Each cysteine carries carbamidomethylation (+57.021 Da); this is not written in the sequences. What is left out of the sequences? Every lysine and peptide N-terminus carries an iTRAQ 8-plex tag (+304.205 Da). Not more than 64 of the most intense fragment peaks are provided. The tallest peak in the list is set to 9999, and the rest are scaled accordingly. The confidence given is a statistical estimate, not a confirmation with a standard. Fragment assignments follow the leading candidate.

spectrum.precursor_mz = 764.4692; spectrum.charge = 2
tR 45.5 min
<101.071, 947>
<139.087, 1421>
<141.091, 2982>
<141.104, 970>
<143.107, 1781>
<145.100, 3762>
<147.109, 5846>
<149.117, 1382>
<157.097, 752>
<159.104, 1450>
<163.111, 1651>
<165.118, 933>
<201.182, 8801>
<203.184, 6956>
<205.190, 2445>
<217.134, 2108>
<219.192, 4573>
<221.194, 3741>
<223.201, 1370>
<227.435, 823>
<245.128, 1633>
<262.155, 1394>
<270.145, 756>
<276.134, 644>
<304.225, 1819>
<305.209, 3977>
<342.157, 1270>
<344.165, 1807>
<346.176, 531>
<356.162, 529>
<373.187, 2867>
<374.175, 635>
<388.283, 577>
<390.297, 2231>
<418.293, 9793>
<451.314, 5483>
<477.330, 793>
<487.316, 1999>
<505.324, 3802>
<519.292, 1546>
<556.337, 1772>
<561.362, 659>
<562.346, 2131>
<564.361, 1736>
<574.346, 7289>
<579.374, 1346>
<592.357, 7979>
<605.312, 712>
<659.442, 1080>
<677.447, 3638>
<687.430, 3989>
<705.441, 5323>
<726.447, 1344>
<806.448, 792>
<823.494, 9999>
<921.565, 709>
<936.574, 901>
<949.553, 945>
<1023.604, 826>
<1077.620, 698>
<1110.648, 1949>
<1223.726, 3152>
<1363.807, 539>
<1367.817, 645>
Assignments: y1 +K 451.31, y2 +Q 579.37, y3 +F 726.45, y4 +P 823.49, y5 +L 936.57, y6 +S 1023.60, y7 +S 1110.65, b1 +L 418.29, b2 +S 505.32, b3 +S 592.36, b4 +L 705.44, b6 +PF 949.55, b7 +Q 1077.62, y2-H2O 561.36, y2-NH3 562.35, b2-H2O 487.32, b3-H2O 574.35, b4-H2O 687.43, a1 390.30, a2 477.33, a3 564.36, a4 677.45, a6 921.57, int(PF-CO) 217.13, int(PF) 245.13, int(FQ) 276.13, int(PFQ) 373.19, immonium Q 101.07, intact tag 305.21
Match: LSSLPFQK (prob. 99%)
Modified residues: only the fixed ones
Chemical formula: C57[13C]14H118N16[15N]2O18
Theoretical neutral mass: 1526.9282 Da
Error: -2.8 ppm
Backbone bonds with an ion: 7 of 7
Observed mass: 1526.924 Da
Order taken from the database: none

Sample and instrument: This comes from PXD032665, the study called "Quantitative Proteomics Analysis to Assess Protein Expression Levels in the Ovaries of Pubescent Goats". The specimen is from Capra hircus. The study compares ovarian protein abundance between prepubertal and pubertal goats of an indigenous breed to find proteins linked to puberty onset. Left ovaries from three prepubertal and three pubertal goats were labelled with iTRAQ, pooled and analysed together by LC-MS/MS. Sample details: strain: Anhui white goat; material: ovary; itraq mix: prepubertal and pubertal ovaries. Proteolysis: trypsin. Mass spectrometer: Q Exactive HF.